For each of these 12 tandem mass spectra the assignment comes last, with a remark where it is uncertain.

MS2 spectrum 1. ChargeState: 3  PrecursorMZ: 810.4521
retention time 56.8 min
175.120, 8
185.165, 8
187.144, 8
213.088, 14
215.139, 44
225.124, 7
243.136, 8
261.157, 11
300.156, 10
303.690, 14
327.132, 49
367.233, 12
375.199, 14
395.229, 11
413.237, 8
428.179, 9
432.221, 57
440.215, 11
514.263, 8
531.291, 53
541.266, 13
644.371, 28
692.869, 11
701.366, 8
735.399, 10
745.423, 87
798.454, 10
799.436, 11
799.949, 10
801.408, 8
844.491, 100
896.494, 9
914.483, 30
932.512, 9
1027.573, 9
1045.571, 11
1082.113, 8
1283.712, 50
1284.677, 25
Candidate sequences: unassigned
Observed mass: 2428.334 Da

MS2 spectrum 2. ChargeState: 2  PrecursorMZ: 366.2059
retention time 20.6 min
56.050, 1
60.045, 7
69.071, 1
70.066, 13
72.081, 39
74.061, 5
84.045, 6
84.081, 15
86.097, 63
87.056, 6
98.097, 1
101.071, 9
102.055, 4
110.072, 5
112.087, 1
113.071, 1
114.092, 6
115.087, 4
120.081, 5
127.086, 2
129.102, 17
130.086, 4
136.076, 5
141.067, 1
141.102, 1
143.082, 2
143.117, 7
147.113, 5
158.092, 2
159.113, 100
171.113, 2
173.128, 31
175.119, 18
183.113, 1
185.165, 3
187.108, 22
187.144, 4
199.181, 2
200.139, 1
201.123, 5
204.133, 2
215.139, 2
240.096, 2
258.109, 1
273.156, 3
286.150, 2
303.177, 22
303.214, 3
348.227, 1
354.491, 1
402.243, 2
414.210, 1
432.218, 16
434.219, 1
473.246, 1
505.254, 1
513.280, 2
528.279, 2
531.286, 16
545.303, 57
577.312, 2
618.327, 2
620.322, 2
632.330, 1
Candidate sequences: no reliable match
Observed mass: 730.397 Da

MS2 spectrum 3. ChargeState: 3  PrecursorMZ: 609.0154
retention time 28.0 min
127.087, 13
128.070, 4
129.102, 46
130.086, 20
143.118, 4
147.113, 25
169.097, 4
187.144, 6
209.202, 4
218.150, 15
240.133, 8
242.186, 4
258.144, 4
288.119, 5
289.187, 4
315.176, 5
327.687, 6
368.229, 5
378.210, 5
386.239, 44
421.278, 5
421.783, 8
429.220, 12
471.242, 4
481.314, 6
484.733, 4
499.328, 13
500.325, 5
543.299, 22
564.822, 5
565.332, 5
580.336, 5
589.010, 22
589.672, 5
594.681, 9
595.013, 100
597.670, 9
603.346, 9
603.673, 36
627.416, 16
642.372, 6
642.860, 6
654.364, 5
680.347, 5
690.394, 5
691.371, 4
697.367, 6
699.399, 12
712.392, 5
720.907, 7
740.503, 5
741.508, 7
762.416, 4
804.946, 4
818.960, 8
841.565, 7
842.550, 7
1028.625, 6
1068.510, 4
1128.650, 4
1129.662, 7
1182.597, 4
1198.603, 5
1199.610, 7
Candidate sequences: unassigned
Observed mass: 1824.024 Da

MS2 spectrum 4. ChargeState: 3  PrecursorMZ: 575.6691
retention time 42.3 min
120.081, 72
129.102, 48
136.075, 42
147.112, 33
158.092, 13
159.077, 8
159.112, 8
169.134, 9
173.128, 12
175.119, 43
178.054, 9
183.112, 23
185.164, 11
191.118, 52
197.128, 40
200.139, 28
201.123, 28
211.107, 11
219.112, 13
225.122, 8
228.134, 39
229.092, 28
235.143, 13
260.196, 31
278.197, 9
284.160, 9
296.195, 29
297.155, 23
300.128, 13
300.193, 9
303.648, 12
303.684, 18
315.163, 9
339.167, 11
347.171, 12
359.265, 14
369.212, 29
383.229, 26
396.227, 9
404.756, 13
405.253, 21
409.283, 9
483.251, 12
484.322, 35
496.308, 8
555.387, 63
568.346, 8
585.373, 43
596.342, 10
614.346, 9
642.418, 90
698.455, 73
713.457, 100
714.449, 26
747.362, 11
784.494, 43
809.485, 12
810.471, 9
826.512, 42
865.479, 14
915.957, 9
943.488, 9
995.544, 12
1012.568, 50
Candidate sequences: unassigned
Observed mass: 1723.985 Da

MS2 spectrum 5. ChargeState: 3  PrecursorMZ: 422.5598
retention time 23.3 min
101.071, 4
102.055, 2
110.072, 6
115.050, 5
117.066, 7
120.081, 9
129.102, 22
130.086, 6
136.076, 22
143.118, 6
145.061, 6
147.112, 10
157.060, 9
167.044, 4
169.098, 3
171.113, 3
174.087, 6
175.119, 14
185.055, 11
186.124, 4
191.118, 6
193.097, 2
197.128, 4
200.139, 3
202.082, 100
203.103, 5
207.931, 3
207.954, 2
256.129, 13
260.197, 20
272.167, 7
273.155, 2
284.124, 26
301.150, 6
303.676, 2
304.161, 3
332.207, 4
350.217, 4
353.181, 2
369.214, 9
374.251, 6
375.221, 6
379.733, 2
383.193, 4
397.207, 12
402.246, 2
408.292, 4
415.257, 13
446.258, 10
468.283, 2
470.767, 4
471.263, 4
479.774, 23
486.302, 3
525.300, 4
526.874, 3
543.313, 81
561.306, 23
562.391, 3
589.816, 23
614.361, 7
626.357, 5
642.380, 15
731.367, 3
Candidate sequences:
#1 SGYEALRDKAR | very strong
Chemical formula: C53H88N18O18
Observed mass: 1264.658 Da
Marked peaks: 175.119 (y1); 374.251 (y3); 379.733 (y6²⁺); 415.257 (y7²⁺); 479.774 (y8²⁺); 561.306 (y9²⁺); 589.816 (y10²⁺); 145.061 (b2); 471.263 (y4-H2O); 470.767 (y8-H2O²⁺); 117.066 (a2); 102.055 (immonium E); 136.076 (immonium Y)

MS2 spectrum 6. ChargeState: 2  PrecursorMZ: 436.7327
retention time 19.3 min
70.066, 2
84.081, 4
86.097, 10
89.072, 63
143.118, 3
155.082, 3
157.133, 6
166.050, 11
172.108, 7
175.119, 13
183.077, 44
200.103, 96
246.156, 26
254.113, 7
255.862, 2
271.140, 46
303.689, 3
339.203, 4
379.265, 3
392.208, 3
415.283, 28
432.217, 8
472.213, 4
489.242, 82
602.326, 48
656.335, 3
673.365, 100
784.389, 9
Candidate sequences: not identified
Observed mass: 871.451 Da

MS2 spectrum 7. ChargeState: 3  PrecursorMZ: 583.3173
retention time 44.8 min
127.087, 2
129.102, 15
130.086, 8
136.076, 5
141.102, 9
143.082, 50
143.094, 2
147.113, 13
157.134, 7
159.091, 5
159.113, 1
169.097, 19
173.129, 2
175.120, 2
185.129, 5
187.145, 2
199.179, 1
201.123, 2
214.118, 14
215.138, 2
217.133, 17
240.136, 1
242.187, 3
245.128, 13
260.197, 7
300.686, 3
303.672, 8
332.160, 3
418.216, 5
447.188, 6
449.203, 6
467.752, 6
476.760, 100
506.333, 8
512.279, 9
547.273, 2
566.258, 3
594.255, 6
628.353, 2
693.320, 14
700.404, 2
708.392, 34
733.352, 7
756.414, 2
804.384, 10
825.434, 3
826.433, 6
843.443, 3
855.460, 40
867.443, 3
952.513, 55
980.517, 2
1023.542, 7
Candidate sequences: no reliable match
Observed mass: 1746.930 Da
Some peaks fit a peptide that may have been co-isolated: AAAPFSDFVLK, charge 2, m/z 583.32; its peaks: 143.082 (b2); 147.113 (y1); 214.118 (b3); 260.197 (y2); 506.333 (y4); 708.392 (y6); 855.460 (y7); 952.513 (y8)

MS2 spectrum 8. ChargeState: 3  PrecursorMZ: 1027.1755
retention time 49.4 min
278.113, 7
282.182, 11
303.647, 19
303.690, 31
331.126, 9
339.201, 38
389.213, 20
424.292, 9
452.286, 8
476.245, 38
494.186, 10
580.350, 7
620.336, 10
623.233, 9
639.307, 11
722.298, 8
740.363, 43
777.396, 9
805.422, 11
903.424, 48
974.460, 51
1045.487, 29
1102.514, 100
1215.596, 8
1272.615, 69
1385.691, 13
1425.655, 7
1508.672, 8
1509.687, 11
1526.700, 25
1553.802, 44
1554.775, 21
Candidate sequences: no peptide assigned
Observed mass: 3078.505 Da

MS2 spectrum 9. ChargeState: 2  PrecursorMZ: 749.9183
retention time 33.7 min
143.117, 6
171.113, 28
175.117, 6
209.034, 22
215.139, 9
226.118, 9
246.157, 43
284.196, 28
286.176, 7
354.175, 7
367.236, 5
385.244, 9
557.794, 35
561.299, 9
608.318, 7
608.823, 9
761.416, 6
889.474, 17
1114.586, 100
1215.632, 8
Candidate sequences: unidentified
Observed mass: 1497.822 Da

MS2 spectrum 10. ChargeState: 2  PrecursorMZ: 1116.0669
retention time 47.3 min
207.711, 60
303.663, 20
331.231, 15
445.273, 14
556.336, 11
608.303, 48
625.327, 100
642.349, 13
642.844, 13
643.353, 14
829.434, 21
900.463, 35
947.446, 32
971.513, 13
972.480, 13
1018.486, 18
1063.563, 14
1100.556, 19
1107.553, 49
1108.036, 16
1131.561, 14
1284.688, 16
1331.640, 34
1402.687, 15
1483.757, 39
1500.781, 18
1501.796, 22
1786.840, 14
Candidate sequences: not identified
Observed mass: 2230.119 Da

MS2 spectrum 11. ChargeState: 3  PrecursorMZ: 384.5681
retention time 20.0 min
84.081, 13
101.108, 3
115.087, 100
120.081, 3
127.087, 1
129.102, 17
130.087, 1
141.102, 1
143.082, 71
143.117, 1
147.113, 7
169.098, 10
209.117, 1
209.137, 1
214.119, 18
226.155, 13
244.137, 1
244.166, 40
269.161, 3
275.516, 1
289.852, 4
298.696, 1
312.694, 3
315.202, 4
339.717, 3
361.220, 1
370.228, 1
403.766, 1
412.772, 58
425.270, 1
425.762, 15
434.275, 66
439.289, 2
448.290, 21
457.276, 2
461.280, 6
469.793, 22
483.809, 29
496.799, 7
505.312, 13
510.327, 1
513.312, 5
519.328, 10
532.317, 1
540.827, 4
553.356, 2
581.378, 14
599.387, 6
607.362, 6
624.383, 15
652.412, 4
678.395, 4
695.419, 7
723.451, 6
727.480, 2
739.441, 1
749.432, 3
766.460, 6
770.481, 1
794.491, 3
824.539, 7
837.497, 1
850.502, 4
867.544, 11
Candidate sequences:
#1 NVAHLRWKK | moderate
Observed mass: 1150.682 Da
Marked peaks: 147.113 (y1); 867.544 (y6); 434.275 (y6²⁺); 289.852 (y6³⁺); 469.793 (y7²⁺); 519.328 (y8²⁺); 214.119 (b2); 129.102 (y1-H2O); 130.087 (y1-NH3); 599.387 (y4-H2O); 850.502 (y6-NH3); 425.762 (y6-NH3²⁺); 461.280 (y7-NH3²⁺); 84.081 (immonium K-NH3); 101.108 (immonium K)

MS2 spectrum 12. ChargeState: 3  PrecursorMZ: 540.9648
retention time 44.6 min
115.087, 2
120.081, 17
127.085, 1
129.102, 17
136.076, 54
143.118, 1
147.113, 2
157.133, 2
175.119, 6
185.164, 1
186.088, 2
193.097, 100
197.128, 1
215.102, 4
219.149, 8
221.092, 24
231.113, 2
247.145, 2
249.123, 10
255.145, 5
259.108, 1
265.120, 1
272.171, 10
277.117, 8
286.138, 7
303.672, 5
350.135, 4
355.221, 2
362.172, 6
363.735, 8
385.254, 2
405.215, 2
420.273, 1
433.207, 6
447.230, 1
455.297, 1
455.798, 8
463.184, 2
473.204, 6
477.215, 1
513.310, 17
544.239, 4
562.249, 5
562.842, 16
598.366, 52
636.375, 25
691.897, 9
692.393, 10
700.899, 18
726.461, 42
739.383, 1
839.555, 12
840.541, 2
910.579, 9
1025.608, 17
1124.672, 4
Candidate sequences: none found
Observed mass: 1619.873 Da

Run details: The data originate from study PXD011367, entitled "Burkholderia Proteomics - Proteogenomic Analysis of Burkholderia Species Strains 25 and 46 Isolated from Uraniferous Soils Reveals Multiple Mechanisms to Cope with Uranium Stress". The sample was prepared from Burkholderia sp. H5.7(2011). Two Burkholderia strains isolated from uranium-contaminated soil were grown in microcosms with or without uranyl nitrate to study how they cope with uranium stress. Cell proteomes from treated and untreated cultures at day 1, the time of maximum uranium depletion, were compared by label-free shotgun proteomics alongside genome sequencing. Proteolysis: trypsin. The instrument in this experiment was Q Exactive.